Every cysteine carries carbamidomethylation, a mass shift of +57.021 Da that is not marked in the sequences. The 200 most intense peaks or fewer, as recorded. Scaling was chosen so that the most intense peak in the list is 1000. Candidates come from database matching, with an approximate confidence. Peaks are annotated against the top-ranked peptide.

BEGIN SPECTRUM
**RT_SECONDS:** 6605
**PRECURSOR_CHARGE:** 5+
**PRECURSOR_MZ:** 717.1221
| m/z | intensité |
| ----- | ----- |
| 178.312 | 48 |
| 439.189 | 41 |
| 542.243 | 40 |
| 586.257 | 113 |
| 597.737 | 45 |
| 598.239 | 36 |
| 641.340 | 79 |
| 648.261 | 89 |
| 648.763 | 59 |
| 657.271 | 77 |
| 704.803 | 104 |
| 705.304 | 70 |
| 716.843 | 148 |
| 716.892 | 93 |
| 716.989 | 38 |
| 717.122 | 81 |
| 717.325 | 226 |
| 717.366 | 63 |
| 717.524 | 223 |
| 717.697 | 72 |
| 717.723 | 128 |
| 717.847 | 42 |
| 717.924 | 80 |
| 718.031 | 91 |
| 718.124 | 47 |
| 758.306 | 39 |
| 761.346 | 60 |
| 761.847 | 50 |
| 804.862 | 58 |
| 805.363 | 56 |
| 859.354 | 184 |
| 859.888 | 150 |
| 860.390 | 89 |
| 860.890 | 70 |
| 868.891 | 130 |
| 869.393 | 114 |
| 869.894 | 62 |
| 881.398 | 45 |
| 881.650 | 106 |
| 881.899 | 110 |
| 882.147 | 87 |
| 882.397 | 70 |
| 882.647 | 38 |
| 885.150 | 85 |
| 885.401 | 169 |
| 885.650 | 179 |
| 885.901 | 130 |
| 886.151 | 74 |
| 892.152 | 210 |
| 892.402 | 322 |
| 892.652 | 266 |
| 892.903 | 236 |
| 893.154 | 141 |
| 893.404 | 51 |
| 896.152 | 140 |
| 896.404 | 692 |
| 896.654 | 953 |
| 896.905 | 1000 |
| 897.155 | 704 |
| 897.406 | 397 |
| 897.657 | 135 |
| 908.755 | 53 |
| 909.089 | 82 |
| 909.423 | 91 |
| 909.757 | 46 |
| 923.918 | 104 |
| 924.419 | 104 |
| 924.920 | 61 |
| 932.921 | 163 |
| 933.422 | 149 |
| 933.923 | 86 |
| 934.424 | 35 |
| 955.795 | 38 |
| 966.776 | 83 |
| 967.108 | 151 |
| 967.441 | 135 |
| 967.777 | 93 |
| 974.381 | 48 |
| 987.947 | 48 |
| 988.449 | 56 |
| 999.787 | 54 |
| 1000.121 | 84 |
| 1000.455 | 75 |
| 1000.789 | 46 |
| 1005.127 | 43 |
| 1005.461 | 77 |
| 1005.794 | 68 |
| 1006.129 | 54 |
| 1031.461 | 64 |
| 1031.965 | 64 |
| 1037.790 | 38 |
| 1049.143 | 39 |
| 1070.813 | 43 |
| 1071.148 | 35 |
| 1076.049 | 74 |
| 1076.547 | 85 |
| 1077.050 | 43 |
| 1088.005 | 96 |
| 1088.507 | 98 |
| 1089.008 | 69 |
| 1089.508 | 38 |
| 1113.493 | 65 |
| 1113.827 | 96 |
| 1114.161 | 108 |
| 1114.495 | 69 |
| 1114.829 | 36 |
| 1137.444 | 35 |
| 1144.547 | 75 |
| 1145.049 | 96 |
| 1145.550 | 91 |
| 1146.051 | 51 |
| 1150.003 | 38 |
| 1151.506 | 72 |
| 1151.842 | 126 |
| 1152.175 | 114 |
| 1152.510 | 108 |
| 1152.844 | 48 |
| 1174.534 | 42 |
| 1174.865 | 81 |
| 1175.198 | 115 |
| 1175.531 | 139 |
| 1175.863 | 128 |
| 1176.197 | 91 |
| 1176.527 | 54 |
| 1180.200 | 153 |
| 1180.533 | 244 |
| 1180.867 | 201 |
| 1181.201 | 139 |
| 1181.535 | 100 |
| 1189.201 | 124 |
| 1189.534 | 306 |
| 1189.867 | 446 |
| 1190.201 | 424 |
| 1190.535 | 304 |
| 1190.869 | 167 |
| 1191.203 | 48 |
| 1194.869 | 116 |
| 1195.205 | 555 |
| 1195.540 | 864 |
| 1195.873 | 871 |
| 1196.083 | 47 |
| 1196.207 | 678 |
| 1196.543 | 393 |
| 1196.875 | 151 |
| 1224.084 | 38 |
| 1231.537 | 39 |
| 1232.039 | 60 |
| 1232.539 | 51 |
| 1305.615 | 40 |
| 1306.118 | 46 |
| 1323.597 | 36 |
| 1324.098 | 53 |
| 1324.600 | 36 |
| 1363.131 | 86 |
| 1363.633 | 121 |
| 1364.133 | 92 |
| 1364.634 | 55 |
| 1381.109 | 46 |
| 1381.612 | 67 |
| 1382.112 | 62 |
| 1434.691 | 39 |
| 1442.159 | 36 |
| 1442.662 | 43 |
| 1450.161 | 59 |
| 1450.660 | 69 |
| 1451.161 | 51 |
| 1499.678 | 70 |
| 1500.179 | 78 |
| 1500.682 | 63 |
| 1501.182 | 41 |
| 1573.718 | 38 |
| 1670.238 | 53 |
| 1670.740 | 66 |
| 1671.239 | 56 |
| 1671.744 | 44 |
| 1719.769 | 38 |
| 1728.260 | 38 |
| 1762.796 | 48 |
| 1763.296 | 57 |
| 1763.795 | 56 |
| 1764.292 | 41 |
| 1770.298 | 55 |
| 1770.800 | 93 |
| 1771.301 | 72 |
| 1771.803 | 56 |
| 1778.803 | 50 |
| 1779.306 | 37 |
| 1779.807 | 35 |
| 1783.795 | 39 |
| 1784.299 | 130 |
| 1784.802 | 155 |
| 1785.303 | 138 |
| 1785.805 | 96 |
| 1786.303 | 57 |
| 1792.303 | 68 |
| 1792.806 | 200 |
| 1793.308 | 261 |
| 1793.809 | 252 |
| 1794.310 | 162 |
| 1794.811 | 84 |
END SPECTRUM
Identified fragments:
ion	m/z
c3	439.19
c4	586.26
c10²⁺	597.74
c10²⁺ 13C	598.24
c11²⁺	648.26
c11²⁺ 13C	648.76
c12²⁺	704.80
c12²⁺ 13C	705.30
precursor⁵⁺	717.12
precursor⁵⁺ 13C	717.33
precursor⁵⁺ 13C2	717.52
precursor⁵⁺ 13C3	717.72
c6	758.31
c13²⁺	761.35
c13²⁺ 13C	761.85
c14²⁺	804.86
c14²⁺ 13C	805.36
c7	859.35
z15²⁺	859.89
z15²⁺ 13C	860.39
z15²⁺ 13C2	860.89
c15²⁺	868.89
c15²⁺ 13C	869.39
c15²⁺ 13C2	869.89
precursor⁴⁺	896.15
z24³⁺	908.76
z24³⁺ 13C	909.09
z24³⁺ 13C2	909.42
z24³⁺ 13C3	909.76
z16²⁺	923.92
z16²⁺ 13C	924.42
z16²⁺ 13C2	924.92
c16²⁺	932.92
c16²⁺ 13C	933.42
c16²⁺ 13C2	933.92
c16²⁺ 13C3	934.42
y26³⁺	966.78
y26³⁺ 13C	967.11
y26³⁺ 13C2	967.44
y26³⁺ 13C3	967.78
c8	974.38
z17²⁺	987.95
z17²⁺ 13C	988.45
z27³⁺	999.79
z27³⁺ 13C	1000.12
z27³⁺ 13C2	1000.46
z27³⁺ 13C3	1000.79
y27³⁺	1005.13
y27³⁺ 13C	1005.46
y27³⁺ 13C2	1005.79
y27³⁺ 13C3	1006.13
z18²⁺	1031.46
z18²⁺ 13C	1031.97
z19²⁺	1088.01
z19²⁺ 13C	1088.51
z19²⁺ 13C2	1089.01
z19²⁺ 13C3	1089.51
c29³⁺	1113.49
c29³⁺ 13C	1113.83
c29³⁺ 13C2	1114.16
c29³⁺ 13C3	1114.50
c9	1137.44
z20²⁺	1144.55
z20²⁺ 13C	1145.05
z20²⁺ 13C2	1145.55
z20²⁺ 13C3	1146.05
c20²⁺	1150.00
c30³⁺	1151.51
c30³⁺ 13C	1151.84
c30³⁺ 13C2	1152.18
c30³⁺ 13C3	1152.51
c21²⁺	1231.54
c21²⁺ 13C	1232.04
c21²⁺ 13C2	1232.54
c23²⁺	1323.60
c23²⁺ 13C	1324.10
c23²⁺ 13C2	1324.60
c24²⁺	1381.11
c24²⁺ 13C	1381.61
c24²⁺ 13C2	1382.11
z15+H	1719.77
Suggested sequence: HM[+15.9949]HFDGTDYGTLLSQQMGM[+15.9949]VYALDHDPVENK
How sure: 0.55
Next best: HM[+15.9949]HFDGTDYGTLLSQQM[+15.9949]GMVYALDHDPVENK (confidence 0.45)
The peaks do not settle the modification site.
Organism: Homo sapiens

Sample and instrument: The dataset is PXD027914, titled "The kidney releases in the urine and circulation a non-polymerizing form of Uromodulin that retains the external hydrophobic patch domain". The sample under study is from Homo sapiens. Sample details: method: Orbitrap Fusion Lumos, trypsin digest, EThcD. Enzymatic digestion was performed using trypsin. Fragmentation type: EThcD.